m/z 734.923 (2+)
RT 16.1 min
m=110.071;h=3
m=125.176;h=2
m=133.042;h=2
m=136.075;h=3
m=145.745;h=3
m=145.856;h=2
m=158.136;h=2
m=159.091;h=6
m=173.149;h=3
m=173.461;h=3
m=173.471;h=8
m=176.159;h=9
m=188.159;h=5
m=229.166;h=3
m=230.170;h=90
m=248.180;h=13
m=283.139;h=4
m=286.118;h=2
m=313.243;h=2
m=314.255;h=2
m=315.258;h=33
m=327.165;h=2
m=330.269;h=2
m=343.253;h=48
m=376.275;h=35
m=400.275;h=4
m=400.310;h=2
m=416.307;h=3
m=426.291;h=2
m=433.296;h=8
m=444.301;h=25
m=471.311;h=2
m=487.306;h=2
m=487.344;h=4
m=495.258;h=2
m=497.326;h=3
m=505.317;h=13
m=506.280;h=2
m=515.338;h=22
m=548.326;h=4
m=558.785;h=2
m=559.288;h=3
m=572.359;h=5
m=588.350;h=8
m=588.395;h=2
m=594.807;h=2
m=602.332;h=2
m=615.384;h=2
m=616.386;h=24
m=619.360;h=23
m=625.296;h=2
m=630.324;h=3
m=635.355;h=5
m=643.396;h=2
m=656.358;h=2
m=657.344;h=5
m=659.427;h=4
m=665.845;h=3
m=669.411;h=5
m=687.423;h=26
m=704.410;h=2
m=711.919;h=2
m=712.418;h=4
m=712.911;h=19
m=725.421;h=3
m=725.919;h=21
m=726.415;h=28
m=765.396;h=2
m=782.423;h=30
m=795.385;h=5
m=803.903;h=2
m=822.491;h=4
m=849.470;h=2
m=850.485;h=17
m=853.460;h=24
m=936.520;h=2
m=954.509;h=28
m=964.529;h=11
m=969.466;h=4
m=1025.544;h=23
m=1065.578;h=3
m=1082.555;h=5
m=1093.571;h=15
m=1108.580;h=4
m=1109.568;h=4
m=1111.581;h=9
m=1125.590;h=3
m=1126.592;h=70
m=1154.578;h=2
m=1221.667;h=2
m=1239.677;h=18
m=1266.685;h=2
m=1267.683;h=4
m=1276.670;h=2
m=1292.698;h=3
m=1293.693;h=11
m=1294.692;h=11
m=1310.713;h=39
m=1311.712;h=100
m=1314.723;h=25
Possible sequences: {"(+229.16)-ITATAYNEK(+229.16)": "near certain"}
Modifications: a TMT 6/10/11-plex tag on the N-terminus and a TMT 6/10/11-plex tag on K9 | Monoisotopic mass: 1467.8339 Da | Matched intensity: 61% | Backbone bonds with an ion: 8 of 8 | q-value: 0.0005 | From protein: Adenylyltransferase and sulfurtransferase uba4 (uba4, G0SC54) | Location: 320-328 | Observed mass: 1467.831 Da | Residues whose order the peaks leave open: none
Annotated peaks: 230.170 cleaved tag, 1126.592 y8, 343.253 b1, 376.275 y1, 315.258 a1, 782.423 y4, 954.509 y6, 726.415 prec-NH3++, 687.423 b5, 444.301 b2, 853.460 y5, 616.386 b4, 619.360 y3, 1025.544 y7, 515.338 b3, 725.919 prec-H2O++, 850.485 b6, 1093.571 b8, 505.317 y2, 964.529 b7, 669.411 b5-H2O, 1108.580 y8-H2O, 1109.568 y8-NH3, 487.344 a3, 659.427 a5, 822.491 a6, 1065.578 a8, 416.307 a2, 136.075 immonium Y, 497.326 b3-H2O, 602.332 y3-NH3, 765.396 y4-NH3, 487.306 y2-H2O, 588.395 a4, 426.291 b2-H2O

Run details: The biological source of the sample is Thermochaetoides thermophila. Recorded for this sample: strain: CGMCC 3.17990; material: mycelium; medium: CCM medium; time: 3 days growth; temperature: 30, 50 and 55 °C mixed in one TMT set; fraction: 5. The sample was digested using trypsin. Instrument: Q Exactive Plus; fragmentation: HCD.